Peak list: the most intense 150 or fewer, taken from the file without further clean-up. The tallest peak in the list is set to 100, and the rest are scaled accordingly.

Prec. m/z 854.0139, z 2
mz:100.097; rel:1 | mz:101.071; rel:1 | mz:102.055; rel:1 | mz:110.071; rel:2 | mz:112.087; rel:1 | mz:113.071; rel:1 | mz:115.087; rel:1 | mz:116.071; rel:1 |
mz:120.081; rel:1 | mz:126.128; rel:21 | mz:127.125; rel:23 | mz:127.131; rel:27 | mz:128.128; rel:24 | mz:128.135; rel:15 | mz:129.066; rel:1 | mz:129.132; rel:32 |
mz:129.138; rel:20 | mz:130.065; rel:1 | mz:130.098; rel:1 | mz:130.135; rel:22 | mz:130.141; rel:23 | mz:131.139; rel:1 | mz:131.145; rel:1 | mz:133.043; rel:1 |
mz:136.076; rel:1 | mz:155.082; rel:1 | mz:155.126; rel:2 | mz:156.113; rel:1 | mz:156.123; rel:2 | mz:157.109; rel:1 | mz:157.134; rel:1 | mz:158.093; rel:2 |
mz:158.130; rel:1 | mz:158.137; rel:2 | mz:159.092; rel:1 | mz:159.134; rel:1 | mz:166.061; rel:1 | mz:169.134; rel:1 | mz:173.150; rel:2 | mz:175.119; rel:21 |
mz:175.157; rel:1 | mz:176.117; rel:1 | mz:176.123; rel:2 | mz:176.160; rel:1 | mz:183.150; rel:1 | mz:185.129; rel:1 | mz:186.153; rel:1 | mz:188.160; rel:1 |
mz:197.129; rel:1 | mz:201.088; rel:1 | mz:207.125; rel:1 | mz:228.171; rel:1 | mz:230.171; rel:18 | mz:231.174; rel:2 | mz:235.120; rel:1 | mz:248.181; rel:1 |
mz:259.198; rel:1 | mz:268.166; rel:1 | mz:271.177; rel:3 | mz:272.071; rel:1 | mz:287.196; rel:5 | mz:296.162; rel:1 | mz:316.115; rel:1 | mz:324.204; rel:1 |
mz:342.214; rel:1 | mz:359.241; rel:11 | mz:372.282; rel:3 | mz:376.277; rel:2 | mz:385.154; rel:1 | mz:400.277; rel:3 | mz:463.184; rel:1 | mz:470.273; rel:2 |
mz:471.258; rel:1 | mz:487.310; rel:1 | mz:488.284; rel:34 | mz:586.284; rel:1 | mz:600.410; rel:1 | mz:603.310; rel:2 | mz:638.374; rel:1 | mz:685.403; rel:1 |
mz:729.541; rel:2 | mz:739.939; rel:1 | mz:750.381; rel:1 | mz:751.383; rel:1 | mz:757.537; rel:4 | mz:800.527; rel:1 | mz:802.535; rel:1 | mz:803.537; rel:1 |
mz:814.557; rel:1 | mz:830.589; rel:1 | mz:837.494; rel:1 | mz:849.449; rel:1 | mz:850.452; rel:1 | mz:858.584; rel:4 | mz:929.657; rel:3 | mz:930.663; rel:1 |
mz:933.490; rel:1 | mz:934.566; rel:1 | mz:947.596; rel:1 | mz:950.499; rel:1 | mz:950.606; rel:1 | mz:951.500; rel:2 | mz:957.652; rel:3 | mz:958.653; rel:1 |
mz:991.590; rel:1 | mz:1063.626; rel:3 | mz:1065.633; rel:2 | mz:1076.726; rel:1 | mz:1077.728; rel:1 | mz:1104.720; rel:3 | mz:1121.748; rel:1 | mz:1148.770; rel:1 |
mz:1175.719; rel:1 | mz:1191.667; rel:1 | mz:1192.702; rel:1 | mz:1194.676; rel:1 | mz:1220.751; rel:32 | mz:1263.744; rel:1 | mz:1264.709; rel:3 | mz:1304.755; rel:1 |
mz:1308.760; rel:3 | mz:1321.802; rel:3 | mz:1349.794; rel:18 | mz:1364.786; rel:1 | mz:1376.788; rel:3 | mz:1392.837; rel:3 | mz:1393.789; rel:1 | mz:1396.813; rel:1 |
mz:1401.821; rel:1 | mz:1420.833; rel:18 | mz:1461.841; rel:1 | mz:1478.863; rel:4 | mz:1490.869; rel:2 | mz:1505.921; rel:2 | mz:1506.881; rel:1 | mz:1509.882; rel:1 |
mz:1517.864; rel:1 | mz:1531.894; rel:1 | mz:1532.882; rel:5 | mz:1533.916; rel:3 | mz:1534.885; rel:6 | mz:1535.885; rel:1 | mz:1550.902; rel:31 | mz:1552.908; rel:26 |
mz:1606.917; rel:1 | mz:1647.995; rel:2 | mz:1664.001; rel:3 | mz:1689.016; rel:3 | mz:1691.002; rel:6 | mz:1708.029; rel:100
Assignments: 175.119 y1; 359.241 y3; 488.284 y4; 603.310 y5; 750.381 y6; 849.449 y7; 950.499 y8; 1420.833 y10; 287.196 b1; 400.277 b2; 757.537 b3; 858.584 b4; 957.652 b5; 1104.720 b6; 157.109 y1-H2O; 158.093 y1-NH3; 271.177 y2-NH3; 342.214 y3-NH3; 470.273 y4-H2O; 471.258 y4-NH3; 586.284 y5-NH3; 1401.821 b9-H2O; 259.198 a1; 372.282 a2; 729.541 a3; 830.589 a4; 929.657 a5; 1076.726 a6; 316.115 internal DEA; 463.184 internal FDEA; 102.055 immonium E; 112.087 immonium R-NH3; 120.081 immonium F; 230.171 intact tag; 126.128 tag reporter; 127.125 tag reporter; 127.131 tag reporter; 128.128 tag reporter; 128.135 tag reporter; 129.132 tag reporter; 129.138 tag reporter; 130.135 tag reporter; 130.141 tag reporter; 131.139 tag reporter; 131.145 tag reporter; 176.123 y1 isotope; 231.174 intact tag isotope; 930.663 a5 isotope; 958.653 b5 isotope; 1077.728 a6 isotope
Likeliest peptide: (tmt)-GLK(tmt)TVFDEAIR (confident, 99%)
Modified residues: a TMT 6/10/11-plex tag on the N-terminus and a TMT 6/10/11-plex tag on K3
Monoisotopic mass: 1706.0133 Da
Precursor error: -0.0 ppm
Matched intensity: 53%
Observed mass: 1706.013 Da
Stretches of unproven order: A9-I10

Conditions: Material from Homo sapiens was analysed. Peptides were produced with trypsin as the protease. Analysis was carried out on Q Exactive HF-X. Charge deconvolution was applied to those fragments whose charge was readable.